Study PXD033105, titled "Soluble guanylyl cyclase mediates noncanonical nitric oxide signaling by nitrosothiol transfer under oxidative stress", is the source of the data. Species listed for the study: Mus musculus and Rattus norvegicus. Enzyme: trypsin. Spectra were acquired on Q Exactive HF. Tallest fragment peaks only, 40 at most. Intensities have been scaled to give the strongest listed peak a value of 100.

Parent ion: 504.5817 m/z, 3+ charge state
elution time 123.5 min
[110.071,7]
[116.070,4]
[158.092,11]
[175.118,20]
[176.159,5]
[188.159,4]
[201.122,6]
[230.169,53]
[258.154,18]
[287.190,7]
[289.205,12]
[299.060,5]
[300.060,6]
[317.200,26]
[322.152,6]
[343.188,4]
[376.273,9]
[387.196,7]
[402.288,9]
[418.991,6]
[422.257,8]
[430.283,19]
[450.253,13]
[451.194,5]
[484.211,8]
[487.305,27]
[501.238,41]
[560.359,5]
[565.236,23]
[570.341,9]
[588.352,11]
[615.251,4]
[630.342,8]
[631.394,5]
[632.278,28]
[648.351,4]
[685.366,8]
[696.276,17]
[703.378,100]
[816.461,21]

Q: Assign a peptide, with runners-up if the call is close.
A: [+229.1629]-SLGTDLMNEM[+15.9949]R (99%)

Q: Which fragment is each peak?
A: 158.09 -> y1-NH3 | 175.12 -> y1 | 230.17 -> intact tag | 258.15 -> y2-CH4SO | 289.21 -> a1 | 317.20 -> b1 | 322.15 -> y2 | 387.20 -> y3-CH4SO | 402.29 -> a2 | 430.28 -> b2 | 451.19 -> y3 | 487.31 -> b3 | 501.24 -> y4-CH4SO | 560.36 -> a4 | 565.24 -> y4 | 570.34 -> b4-H2O | 588.35 -> b4 | 632.28 -> y5-CH4SO | 685.37 -> b5-H2O | 696.28 -> y5 | 703.38 -> b5 | 816.46 -> b6

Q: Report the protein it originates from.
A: Integrin beta-1 (Itgb1, P09055, Mus musculus), residues 164 to 174; the same sequence is also encoded elsewhere (other genes: 1).

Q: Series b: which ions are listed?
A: b1, b2, b3, b4, b5 and b6.